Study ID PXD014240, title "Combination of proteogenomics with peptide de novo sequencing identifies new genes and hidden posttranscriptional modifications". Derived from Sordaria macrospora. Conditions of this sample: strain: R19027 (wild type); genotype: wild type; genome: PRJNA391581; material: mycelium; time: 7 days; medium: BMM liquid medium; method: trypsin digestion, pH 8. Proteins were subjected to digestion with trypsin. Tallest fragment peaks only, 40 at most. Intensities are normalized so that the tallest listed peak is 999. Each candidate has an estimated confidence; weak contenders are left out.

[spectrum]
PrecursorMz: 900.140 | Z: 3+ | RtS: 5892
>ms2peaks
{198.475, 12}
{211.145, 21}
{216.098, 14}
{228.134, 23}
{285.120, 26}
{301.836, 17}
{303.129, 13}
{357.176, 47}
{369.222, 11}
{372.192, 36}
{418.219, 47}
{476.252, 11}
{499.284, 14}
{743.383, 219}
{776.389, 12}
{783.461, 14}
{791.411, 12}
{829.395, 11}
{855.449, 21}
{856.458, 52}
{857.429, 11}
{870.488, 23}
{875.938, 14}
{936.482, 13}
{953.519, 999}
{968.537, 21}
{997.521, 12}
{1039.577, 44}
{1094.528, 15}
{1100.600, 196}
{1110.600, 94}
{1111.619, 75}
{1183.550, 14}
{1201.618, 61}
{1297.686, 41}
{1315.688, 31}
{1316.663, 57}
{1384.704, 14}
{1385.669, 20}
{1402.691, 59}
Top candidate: INELKQEIAAWSNTFPLPVEGWR
Confidence: very high, 99%
Formula: C125H188N32O35 | Matched intensity: 88% | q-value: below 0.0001 | Protein: Serine hydroxymethyltransferase (SMACR_03713, A0A8S9A4H1) | Taxon: Sordaria macrospora | Stretches of unproven order: I1-N2, L4-E7, P18-E20, G21-R23
Annotation:
953.519  y8
743.383  y6
1100.600  y9
1110.600  b10
1201.618  y10
1402.691  y12
856.458  y7
357.176  b3
418.219  y3
1039.577  b9
1297.686  y11-H2O
372.192  y6++
1315.688  y11
285.120  internal SNT-H2O
228.134  b2
855.449  b7
968.537  b8
211.145  internal PL
1385.669  y12-NH3
216.098  internal NT
1384.704  y12-H2O
499.284  internal ELKQ
936.482  y8-NH3
303.129  internal SNT
791.411  b14-NH3++
476.252  b8-NH3++
857.429  y15-NH3++